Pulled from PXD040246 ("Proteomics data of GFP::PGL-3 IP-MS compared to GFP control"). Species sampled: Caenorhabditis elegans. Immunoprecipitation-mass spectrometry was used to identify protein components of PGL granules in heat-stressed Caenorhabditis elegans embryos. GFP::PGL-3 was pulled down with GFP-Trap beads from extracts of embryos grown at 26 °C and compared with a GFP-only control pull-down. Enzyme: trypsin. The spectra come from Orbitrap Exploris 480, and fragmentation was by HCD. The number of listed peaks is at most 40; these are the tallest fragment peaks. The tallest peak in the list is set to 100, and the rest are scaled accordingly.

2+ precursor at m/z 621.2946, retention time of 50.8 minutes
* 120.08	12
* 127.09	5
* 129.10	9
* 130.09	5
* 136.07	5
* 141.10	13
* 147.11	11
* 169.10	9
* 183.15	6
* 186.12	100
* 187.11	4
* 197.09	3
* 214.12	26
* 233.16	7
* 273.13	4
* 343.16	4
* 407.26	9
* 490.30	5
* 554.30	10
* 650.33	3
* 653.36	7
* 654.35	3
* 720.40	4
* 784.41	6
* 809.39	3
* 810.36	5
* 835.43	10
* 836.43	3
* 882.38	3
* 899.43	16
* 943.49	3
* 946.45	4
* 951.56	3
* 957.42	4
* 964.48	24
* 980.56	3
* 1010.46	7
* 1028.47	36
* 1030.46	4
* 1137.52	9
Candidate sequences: {"NVEDMVM[+15.9949]FLK": 0.90}
Chemical formula: C54H88N12O17S2
Calculated monoisotopic mass: 1240.5832 Da
Backbone bonds with an ion: 7 of 9
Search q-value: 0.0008
Neutral mass: 1240.575 Da
Stretches of unproven order: N1-V2, F8-L9
What each peak is: 120.08 is imm F; 129.10 is y1-H2O; 130.09 is y1-NH3; 147.11 is y1; 186.12 is a2; 197.09 is b2-NH3; 214.12 is b2; 343.16 is b3; 407.26 is y3; 554.30 is y4; 653.36 is y5; 784.41 is y6; 835.43 is y7-CH4SO; 899.43 is y7; 964.48 is y8-CH4SO; 1010.46 is y8-H2O; 1028.47 is y8